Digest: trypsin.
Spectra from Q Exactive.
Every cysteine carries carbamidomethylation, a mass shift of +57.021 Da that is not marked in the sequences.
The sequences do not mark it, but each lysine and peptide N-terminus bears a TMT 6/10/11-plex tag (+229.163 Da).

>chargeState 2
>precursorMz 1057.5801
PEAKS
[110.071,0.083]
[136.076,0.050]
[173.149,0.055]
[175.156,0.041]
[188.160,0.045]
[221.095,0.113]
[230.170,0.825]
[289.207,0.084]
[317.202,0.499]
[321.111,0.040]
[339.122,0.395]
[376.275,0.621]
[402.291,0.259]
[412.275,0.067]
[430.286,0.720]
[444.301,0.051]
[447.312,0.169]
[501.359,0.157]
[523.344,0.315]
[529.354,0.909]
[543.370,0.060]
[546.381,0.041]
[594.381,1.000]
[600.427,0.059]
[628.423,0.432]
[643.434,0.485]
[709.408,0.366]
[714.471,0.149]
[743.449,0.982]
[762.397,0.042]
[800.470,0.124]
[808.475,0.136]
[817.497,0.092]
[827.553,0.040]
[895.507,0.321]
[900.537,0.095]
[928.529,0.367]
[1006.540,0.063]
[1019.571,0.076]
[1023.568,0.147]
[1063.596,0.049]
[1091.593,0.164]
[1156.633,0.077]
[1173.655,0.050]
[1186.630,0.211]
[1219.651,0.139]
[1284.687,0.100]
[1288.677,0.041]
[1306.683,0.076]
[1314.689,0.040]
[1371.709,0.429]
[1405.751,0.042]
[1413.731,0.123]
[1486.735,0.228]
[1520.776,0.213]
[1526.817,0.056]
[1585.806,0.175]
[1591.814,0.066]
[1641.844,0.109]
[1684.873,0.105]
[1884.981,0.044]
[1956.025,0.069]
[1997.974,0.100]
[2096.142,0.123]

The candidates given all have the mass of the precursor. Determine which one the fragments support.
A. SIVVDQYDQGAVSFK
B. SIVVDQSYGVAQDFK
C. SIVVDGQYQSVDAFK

(C)
Counting the matched b and y ions gives 12 for A, 13 for B and 26 for C.

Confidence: 99%
Peak labels:
y1 376.275
y2 523.344
y3 594.381
y4 709.408
y5 808.475
y6 895.507
y7 1023.568
y8 1186.630
y9 1314.689
y10 1371.709
y11 1486.735
y12 1585.806
y13 1684.873
b1 317.202
b2 430.286
b3 529.354
b4 628.423
b5 743.449
b6 800.470
b7 928.529
b8 1091.593
b9 1219.651
b10 1306.683
b11 1405.751
b12 1520.776
b13 1591.814
y7-NH3 1006.540
b2-H2O 412.275
b10-H2O 1288.677
a1 289.207
a2 402.291
a3 501.359
a4 600.427
a7 900.537
a8 1063.596
imm. Y 136.076
cleaved tag 230.170